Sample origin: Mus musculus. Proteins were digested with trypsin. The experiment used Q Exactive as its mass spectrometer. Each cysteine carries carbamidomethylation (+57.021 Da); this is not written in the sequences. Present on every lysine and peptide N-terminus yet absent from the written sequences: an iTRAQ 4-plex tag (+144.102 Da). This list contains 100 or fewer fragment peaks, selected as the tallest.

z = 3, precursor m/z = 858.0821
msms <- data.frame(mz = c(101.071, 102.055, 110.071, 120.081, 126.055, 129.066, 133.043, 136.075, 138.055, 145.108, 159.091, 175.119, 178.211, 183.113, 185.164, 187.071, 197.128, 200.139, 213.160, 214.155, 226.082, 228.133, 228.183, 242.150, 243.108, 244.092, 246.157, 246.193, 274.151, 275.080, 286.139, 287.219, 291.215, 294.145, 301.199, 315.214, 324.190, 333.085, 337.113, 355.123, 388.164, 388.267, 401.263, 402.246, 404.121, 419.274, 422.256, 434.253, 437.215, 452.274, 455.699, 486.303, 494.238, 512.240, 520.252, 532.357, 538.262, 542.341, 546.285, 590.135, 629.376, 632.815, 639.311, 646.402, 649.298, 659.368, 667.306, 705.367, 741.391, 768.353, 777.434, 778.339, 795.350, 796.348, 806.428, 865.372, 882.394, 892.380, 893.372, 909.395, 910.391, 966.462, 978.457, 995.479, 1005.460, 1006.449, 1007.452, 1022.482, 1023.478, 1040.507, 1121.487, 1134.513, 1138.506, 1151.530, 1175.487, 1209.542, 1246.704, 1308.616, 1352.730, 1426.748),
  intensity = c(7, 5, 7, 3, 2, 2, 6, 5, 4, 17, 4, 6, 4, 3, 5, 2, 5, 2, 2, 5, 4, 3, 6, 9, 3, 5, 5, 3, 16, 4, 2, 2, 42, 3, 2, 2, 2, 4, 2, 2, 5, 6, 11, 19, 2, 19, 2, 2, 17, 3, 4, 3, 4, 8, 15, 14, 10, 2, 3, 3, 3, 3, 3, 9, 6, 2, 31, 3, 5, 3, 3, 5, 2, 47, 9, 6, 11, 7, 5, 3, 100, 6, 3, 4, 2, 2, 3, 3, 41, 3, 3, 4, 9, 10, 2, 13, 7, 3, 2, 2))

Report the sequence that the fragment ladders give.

A precursor at m/z 858.0821 with charge 3+ means a neutral mass of 2571.224 Da.

y ions, from the C-terminus, starting at water plus a proton (19.018):
y1 291.215: +272.197 = K(+144.10)
y2 419.274: +128.059 = Q
y3 532.357: +113.083 = L/I
y4 646.402: +114.045 = N
y5 806.428: +160.026 = C(+57.02)
y6 966.462: +160.034 = C(+57.02)
y8 1138.506: +172.044 = possibly D + G
y9 1209.542: +71.036 = A
y10 1308.616: +99.074 = V
The whole peptide (MH+) lies 1263.62 above the last y ion, matching an unresolved gap

b ladder (N-terminus first), start = proton (1.007):
b1 274.151: +273.144 = E with the terminal +144.10
b2 437.215: +163.064 = Y
b3 538.262: +101.047 = T
b4 667.306: +129.044 = E
b5 796.348: +129.042 = E
b6 910.391: +114.043 = N
b7 1023.478: +113.087 = L/I
b8 1151.530: +128.052 = Q

Between the cleavages of b 1151.530 and y 1308.616, by the precursor mass: 113.09 = L/I

That gives EYTEENLQLVA[172.044 Da]CCNLQK; these steps do not settle the rest. L is written for L/I.

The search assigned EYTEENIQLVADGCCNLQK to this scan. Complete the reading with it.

DG weighs 172.048, for the gap of 172.044.
Peptide mass: 2571.219 Da (calculated).

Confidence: 0.99
Explained peaks: y1 +K = 291.215 | y2 +Q = 419.274 | y3 +L = 532.357 | y4 +N = 646.402 | y5 +C = 806.428 | y6 +C = 966.462 | y7++ +G = 512.240 | y8 +D = 1138.506 | y9 +A = 1209.542 | y10 +V = 1308.616 | b1 +E = 274.151 | b2 +Y = 437.215 | b3 +T = 538.262 | b4 +E = 667.306 | b5 +E = 796.348 | b6 +N = 910.391 | b7 +I = 1023.478 | b8 +Q = 1151.530 | y2-H2O = 401.263 | y2-NH3 = 402.246 | y4-NH3 = 629.376 | y8-NH3 = 1121.487 | b3-H2O = 520.252 | b4-H2O = 649.298 | b5-H2O = 778.339 | b6-H2O = 892.380 | b6-NH3 = 893.372 | b7-H2O = 1005.460 | b7-NH3 = 1006.449 | b8-NH3 = 1134.513 | a1 = 246.157 | a4 = 639.311 | a5 = 768.353 | a6 = 882.394 | a7 = 995.479 | int(LV-CO) = 185.164 | int(AD) = 187.071 | int(NI-CO) = 200.139 | int(LV) = 213.160 | int(IQ-CO) = 214.155 | int(EN-H2O) = 226.082 | int(NI) = 228.133 | int(IQ) = 242.150 | int(EN) = 244.092 | int(CN) = 275.080 | int(VAD) = 286.139 | int(DGC) = 333.085 | int(CNL) = 388.164 | int(ADGC) = 404.121 | immonium Q = 101.071 | immonium E = 102.055 | immonium C(cam) = 133.043 | immonium Y = 136.075 | tag ion = 145.108 | b7-NH3 iso1 = 1007.452